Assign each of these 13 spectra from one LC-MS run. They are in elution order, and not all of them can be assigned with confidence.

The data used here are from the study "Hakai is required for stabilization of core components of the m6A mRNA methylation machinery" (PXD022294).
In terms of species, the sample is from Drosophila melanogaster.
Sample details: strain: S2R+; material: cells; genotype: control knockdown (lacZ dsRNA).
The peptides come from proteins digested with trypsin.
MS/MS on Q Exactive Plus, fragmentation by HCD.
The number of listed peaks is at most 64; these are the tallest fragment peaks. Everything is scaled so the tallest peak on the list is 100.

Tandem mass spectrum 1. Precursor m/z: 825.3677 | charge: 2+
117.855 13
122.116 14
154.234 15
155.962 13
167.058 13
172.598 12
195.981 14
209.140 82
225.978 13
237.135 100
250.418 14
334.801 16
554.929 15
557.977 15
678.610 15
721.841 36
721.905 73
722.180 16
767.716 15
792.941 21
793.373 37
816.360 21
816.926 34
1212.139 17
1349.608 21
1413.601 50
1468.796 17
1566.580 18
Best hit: HVSSASQANYSM[Oxidation]SHK (confidence 0.60) or anything else (confidence 0.40)
What each peak is:
a2	209.140
b2	237.135
precursor-CH4SO^2	793.373
precursor-H2O^2	816.360
y13-CH4SO	1349.608
y13	1413.601

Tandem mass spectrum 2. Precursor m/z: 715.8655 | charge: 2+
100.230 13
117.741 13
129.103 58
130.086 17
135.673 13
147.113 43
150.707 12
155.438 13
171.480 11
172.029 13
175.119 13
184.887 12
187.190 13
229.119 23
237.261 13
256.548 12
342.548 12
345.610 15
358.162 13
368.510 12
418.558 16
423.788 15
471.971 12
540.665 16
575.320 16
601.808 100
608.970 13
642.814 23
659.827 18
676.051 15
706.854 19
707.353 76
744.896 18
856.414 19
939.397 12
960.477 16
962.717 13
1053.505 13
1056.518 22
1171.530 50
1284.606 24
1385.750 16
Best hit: IDELNRDNSNLK (confidence 0.99)
PTMs: none
Error: +0.2 ppm
Share of listed intensity explained: 56%
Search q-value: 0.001
What each peak is:
y1-H2O	129.103
y1-NH3	130.086
y1	147.113
b2	229.119
b3	358.162
y5	575.320
y10^2	601.808
b11^2	642.814
precursor-H2O^2	706.854
precursor-NH3^2	707.353
b7	856.414
y8	960.477
b10	1171.530
b11	1284.606

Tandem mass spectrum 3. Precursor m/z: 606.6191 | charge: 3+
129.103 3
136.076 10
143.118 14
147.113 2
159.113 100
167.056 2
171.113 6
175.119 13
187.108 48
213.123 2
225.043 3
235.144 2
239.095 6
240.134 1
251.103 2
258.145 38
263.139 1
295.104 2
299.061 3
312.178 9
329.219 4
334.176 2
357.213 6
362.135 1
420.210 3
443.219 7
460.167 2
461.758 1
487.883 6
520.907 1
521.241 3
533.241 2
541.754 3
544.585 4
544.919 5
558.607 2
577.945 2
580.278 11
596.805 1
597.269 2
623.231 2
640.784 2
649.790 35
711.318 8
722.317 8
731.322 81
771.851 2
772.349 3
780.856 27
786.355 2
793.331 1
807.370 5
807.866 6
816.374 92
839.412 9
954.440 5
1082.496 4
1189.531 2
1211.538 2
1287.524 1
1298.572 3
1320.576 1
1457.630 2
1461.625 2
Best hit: SVAVYSEQDKMHMHR (confidence 0.99)
PTMs: none
Error: +0.3 ppm
Share of listed intensity explained: 92%
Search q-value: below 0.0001
What each peak is:
Imm-Y	136.076
internal VA-CO	143.118
a2	159.113
internal VA	171.113
y1	175.119
b2	187.108
internal VY-CO	235.144
b3-H2O	240.134
internal YS	251.103
b3	258.145
internal VY	263.139
y2	312.178
a4	329.219
internal AVY	334.176
b4	357.213
y6^2	420.210
y3	443.219
internal SEQD	460.167
y12^3	520.907
y12^3 13C	521.241
y8-NH3^2	533.241
y8^2	541.754
y13^3	544.585
y13^3 13C	544.919
y4	580.278
y9-H2O^2	597.269
y10-H2O^2	640.784
y10^2	649.790
y5	711.318
y11-H2O^2	722.317
y11^2	731.322
y12-H2O^2	771.851
y12-NH3^2	772.349
y12^2	780.856
y13-H2O^2	807.370
y13-NH3^2	807.866
y13^2	816.374
y6	839.412
y7	954.440
y8	1082.496
y9	1211.538
y10	1298.572
y11	1461.625

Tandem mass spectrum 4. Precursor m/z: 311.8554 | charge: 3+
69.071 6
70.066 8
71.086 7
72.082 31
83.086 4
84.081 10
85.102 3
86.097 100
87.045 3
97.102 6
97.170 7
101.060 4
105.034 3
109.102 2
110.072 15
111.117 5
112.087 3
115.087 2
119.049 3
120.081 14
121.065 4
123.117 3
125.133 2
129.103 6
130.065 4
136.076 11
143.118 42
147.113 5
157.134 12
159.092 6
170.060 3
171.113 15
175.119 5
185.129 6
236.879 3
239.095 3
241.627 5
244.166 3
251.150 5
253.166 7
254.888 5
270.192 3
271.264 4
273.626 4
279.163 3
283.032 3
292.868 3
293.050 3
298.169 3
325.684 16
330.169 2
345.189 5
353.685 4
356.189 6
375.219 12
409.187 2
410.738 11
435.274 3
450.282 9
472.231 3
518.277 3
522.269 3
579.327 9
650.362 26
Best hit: LAVAEFRK (confidence 0.99)
PTMs: none
Error: +0.0 ppm
Share of listed intensity explained: 61%
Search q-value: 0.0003
What each peak is:
Imm-V	72.082
Imm-K-NH3	84.081
Imm-L/I	86.097
Imm-R-NH3	112.087
Imm-F	120.081
y1-H2O	129.103
internal AV-CO	143.118
y1	147.113
a2	157.134
internal AV	171.113
b2	185.129
y5^2	325.684
y6^2	375.219
y7^2	410.738
y3	450.282
y4	579.327
y5	650.362

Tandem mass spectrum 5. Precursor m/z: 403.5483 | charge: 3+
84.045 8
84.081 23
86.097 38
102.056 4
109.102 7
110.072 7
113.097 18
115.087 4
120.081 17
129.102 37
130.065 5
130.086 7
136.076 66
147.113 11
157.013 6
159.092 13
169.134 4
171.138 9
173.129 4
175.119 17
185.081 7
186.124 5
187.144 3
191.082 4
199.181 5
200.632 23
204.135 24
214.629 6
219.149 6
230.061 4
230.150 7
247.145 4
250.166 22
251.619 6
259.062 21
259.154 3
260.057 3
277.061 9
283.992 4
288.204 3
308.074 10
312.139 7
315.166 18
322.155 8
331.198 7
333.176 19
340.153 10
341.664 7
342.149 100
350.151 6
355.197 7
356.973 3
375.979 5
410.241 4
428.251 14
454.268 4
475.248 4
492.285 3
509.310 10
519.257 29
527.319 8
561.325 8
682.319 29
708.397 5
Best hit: TKTPVYWEGK (confidence 0.99)
PTMs: none
Error: -0.5 ppm
Share of listed intensity explained: 45%
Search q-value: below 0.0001
What each peak is:
Imm-E-H2O	84.045
Imm-K-NH3	84.081
Imm-E	102.056
y1-H2O	129.102
y1-NH3	130.086
Imm-Y	136.076
y1	147.113
Imm-W	159.092
y2-H2O	186.124
y2	204.135
b4^2	214.629
b2	230.150
y4-NH3^2	251.619
y3-H2O	315.166
b3	331.198
y3	333.176
y5^2	341.664
b4-H2O	410.241
b4	428.251
b5-H2O	509.310
y4	519.257
b5	527.319
y5	682.319

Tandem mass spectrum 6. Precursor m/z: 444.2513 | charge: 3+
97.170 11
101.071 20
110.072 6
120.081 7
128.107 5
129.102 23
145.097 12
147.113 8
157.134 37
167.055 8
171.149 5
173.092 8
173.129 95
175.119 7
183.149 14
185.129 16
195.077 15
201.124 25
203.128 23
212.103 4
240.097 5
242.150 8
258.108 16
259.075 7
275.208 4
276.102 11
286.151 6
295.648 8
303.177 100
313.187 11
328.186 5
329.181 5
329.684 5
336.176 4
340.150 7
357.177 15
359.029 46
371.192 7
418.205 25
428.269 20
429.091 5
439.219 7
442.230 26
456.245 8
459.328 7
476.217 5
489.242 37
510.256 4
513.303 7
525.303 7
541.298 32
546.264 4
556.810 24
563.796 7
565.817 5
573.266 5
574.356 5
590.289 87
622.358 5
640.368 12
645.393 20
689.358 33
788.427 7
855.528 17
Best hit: SIQM[Oxidation]PIADALKK (confidence 0.99)
PTMs: oxidation on M4
Error: -0.4 ppm
Share of listed intensity explained: 30%
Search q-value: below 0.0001
What each peak is:
Imm-Q	101.071
y1-H2O	129.102
y1	147.113
a2	173.129
b2	201.124
internal ADA	258.108
y2	275.208
b3	329.181
internal IADA	371.192
y8^2	428.269
y4	459.328
b4	476.217
y10-H2O^2	556.810
y10^2	565.817
b5	573.266
y5	574.356
y11^2	622.358
y6	645.393
y8	855.528

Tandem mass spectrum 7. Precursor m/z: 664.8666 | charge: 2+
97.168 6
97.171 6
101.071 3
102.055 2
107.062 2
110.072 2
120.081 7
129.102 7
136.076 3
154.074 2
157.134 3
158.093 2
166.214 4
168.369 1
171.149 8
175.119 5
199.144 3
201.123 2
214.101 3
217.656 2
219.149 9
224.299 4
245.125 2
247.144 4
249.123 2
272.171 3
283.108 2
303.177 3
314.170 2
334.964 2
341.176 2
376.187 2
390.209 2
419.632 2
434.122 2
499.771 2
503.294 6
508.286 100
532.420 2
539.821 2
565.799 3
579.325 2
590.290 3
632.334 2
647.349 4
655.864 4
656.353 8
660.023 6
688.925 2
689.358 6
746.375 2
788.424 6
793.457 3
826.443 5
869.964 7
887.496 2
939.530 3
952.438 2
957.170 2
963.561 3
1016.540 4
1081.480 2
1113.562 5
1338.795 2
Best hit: VVDLRNELQSR (confidence 0.99)
PTMs: none
Error: -1.6 ppm
Share of listed intensity explained: 54%
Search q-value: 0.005
What each peak is:
Imm-Q	101.071
Imm-E	102.055
y1-NH3	158.093
a2	171.149
y1	175.119
b2	199.144
y2-NH3	245.125
b3	314.170
y3	390.209
y8-NH3^2	499.771
y4	503.294
y8^2	508.286
y9^2	565.799
y5	632.334
precursor-H2O^2	655.864
precursor-NH3^2	656.353
y6	746.375
b7	826.443
b8	939.530
y9-NH3	1113.562
Probable co-eluting peptide: ALQEVVVTADQR (2+, m/z 664.86): y2 303.177, y5 590.290, y6 689.358, y7 788.424, y8 887.496, y9 1016.540

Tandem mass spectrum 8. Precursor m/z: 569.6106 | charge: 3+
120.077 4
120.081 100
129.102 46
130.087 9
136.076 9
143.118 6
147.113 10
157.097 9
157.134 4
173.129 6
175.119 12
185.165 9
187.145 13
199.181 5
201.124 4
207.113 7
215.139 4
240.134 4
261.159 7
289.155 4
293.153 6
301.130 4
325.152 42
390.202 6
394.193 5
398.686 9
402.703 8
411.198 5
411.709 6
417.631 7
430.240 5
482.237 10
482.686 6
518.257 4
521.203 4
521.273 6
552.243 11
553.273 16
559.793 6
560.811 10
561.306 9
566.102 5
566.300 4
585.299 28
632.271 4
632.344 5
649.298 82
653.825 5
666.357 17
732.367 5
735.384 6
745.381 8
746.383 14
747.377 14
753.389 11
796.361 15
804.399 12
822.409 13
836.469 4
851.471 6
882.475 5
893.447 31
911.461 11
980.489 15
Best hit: SSVHAALSSAFPSM[Oxidation]GNK (confidence 0.99)
PTMs: oxidation on M14
Error: +0.4 ppm
Share of listed intensity explained: 66%
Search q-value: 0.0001
What each peak is:
Imm-F	120.081
y1-H2O	129.102
y1-NH3	130.087
y1	147.113
internal LS-CO	173.129
internal LS	201.124
y2	261.159
y6-CH4SO^2	293.153
y6^2	325.152
y7^2	398.686
b4	411.198
b9-H2O^2	411.709
b5	482.237
y5	552.243
b6	553.273
y6-CH4SO	585.299
y6-NH3	632.271
y6	649.298
b7	666.357
y7-CH4SO	732.367
b8-H2O	735.384
b8	753.389
y7	796.361
b9-H2O	822.409
b10-H2O	893.447
b10	911.461

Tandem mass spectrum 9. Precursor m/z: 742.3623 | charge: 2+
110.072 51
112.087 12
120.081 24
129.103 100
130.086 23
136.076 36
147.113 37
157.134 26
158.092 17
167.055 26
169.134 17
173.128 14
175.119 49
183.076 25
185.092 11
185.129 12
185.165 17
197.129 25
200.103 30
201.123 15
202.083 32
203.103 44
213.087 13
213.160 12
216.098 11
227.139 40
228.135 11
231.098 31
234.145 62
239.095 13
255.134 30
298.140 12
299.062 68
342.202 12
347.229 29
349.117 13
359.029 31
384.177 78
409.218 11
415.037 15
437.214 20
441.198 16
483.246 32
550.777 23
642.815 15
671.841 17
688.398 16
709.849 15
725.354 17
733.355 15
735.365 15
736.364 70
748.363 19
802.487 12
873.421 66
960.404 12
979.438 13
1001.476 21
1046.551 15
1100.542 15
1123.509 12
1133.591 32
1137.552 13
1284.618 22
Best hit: AQFDSEIEGFKGR (confidence 0.90)
PTMs: none
Error: -0.2 ppm
Share of listed intensity explained: 14%
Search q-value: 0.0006
What each peak is:
Imm-R-NH3	112.087
Imm-F	120.081
y1-NH3	158.092
y1	175.119
b2-NH3	183.076
b2	200.103
y11^2	642.815
precursor-H2O^2	733.355
b9-NH3	960.404
y10	1137.552
y11	1284.618

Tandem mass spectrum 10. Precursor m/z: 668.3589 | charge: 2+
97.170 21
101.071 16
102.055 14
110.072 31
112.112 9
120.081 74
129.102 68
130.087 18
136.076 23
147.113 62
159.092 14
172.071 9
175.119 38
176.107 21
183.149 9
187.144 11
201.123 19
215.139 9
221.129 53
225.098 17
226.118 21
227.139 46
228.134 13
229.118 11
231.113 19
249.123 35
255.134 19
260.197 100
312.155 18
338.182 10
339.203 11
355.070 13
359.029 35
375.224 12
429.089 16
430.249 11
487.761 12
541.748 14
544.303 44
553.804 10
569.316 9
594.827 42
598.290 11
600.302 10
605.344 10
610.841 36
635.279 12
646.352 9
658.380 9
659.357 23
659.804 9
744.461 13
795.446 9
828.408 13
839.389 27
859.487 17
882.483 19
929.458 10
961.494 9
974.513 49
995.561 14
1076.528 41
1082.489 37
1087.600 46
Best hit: FTIDDKQLDLK (confidence 0.99)
PTMs: none
Error: -3.7 ppm
Share of listed intensity explained: 55%
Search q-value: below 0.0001
What each peak is:
Imm-Q	101.071
Imm-F	120.081
y1-H2O	129.102
y1-NH3	130.087
y1	147.113
internal TI-CO	187.144
internal ID-CO	201.123
internal TI	215.139
a2	221.129
internal ID	229.118
b2-H2O	231.113
b2	249.123
y2	260.197
y3	375.224
y7^2	430.249
y8^2	487.761
y9^2	544.303
y10^2	594.827
precursor-H2O^2	659.357
y6	744.461
y7	859.487
b8	961.494
y8	974.513
b9	1076.528
y9	1087.600

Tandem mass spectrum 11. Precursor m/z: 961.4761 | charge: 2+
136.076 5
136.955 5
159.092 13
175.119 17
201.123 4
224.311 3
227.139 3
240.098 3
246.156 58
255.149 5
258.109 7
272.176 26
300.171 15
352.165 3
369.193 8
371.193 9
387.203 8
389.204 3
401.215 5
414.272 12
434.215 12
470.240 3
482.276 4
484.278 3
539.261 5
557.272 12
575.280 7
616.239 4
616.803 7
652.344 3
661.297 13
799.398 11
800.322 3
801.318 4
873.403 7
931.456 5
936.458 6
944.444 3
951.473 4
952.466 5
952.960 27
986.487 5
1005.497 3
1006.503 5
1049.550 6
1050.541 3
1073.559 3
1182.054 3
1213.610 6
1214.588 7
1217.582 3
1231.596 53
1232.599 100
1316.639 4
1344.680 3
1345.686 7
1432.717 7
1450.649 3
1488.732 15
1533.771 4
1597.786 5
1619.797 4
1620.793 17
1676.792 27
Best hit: NYRPLYEIPHMFDAR (confidence 0.90)
PTMs: none
Error: +3.7 ppm
Share of listed intensity explained: 29%
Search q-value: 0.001
What each peak is:
Imm-Y	136.076
y1	175.119
y2	246.156
b3	434.215
y7	873.403
b7	936.458
precursor-H2O^2	952.466
precursor-NH3^2	952.960
y8	986.487
b8	1049.550
y12	1488.732
b13	1676.792

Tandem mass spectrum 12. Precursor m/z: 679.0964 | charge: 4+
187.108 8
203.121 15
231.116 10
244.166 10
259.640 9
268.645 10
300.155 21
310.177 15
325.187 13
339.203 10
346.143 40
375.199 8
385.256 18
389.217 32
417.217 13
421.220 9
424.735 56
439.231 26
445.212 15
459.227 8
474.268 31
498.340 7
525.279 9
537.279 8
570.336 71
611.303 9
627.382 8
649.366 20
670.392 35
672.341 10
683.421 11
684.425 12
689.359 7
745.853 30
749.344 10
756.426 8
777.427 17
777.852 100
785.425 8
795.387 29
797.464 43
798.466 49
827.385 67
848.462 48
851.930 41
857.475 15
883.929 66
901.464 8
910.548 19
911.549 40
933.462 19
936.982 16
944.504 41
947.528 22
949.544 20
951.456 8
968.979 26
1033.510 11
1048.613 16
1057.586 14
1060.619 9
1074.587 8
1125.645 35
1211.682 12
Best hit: HSLTPLQAVLVGEM[Oxidation]GDRENIQAYR (confidence 0.99)
PTMs: oxidation on M14
Error: -3.3 ppm
Share of listed intensity explained: 52%
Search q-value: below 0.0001
What each peak is:
b5-H2O^2	259.640
b5^2	268.645
b6^2	325.187
internal PLQ	339.203
b7^2	389.217
b4-H2O	421.220
b8^2	424.735
b4	439.231
b9^2	474.268
y8^2	525.279
y4	537.279
y10^2	611.303
b6	649.366
y13-CH4SO^2	745.853
y12^2	749.344
b7	777.427
y13^2	777.852
y14-CH4SO^2	795.387
y14^2	827.385
b8	848.462
y15-CH4SO^2	851.930
y15^2	883.929
y16-CH4SO^2	901.464
y16^2	933.462
y17-CH4SO^2	936.982
b9	947.528
y17^2	968.979
b10	1060.619
Probable co-eluting peptide: GLELSTEELPIR (2+, m/z 678.87): b3 300.155, y3 385.256, y4 498.340, y5 627.382, y6 756.426, y7 857.475, y8 944.504, y9 1057.586

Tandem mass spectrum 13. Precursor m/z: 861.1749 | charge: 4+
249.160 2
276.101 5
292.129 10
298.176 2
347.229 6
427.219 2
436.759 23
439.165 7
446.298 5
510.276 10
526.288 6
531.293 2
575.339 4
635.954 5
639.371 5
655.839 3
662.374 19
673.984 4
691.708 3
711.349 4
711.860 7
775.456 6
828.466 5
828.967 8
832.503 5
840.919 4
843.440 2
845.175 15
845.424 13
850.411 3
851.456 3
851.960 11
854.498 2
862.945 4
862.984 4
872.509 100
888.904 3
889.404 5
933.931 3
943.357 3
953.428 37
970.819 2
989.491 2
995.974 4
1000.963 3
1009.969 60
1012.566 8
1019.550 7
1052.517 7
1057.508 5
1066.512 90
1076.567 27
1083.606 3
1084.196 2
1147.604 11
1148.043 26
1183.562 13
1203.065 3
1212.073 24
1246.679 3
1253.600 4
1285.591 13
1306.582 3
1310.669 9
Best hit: KPASFMTSIC[Nethylmaleimide]DERGQELIYAGM[Oxidation]PISEVLSK (confidence 0.99)
PTMs: N-ethylmaleimide on C10 and oxidation on M22
Error: +1.1 ppm
Share of listed intensity explained: 87%
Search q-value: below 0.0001
What each peak is:
internal AGM[Oxidation]	276.101
internal YAG	292.129
internal PIS	298.176
y3	347.229
internal PISE	427.219
y8^2	436.759
internal YAGM[Oxidation]	439.165
y4	446.298
y9^2	510.276
internal PISEV	526.288
b5	531.293
y5	575.339
b16^3	635.954
internal PISEVL	639.371
y12^2	655.839
y6	662.374
b18^3	711.349
y7	775.456
precursor-CH4SO^4	845.175
precursor-CH4SO^4 13C	845.424
b8	850.411
y8-H2O	854.498
y8	872.509
b15^2	888.904
b15^2 13C	889.404
b16^2	953.428
b17-H2O^2	1000.963
b17^2	1009.969
y10-CH4SO	1012.566
y9	1019.550
b18-H2O^2	1057.508
b18^2	1066.512
y10	1076.567
y11-CH4SO	1083.606
y11	1147.604
b19^2	1148.043
b20^2	1183.562
b21-H2O^2	1203.065
b21^2	1212.073
b22^2	1285.591
b11	1306.582
y12	1310.669